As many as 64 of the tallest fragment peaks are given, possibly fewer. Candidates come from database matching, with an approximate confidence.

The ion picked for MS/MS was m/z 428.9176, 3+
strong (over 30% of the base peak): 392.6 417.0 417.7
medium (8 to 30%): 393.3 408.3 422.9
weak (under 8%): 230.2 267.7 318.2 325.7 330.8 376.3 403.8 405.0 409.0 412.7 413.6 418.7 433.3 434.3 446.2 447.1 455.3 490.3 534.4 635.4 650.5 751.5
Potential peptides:
#1 (+229.16)-FIC(+57.02)TTGK(+229.16), 90%
Monoisotopic mass: 1283.7313 Da; Backbone bonds with an ion: 4 of 6; Protein: Green fluorescent protein (GFP, P42212); Residues: 46-52; Species: Aequorea victoria; Precursor neutral mass: 1283.731 Da; Residues whose order the peaks leave open: F1-C3
Fragment annotation: 376.3 [y_1 +K(+229.16)]; 433.3 [y_2 +G]; 534.4 [y_3 +T]; 267.7 [y_3 2+]; 635.4 [y_4 +T]; 650.5 [b_3 +(+229.16)-FIC(+57.02)]; 751.5 [b_4 +T]; 417.7 [b_5-H2O 2+]; 422.9 [p-H2O 3+]

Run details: Source species: Homo sapiens. Proteins were proteolysed with trypsin. The peptide ions were fragmented by CID; the mass spectrometer was Orbitrap Fusion. Fragment masses are of low resolution, good to about 0.5 m/z.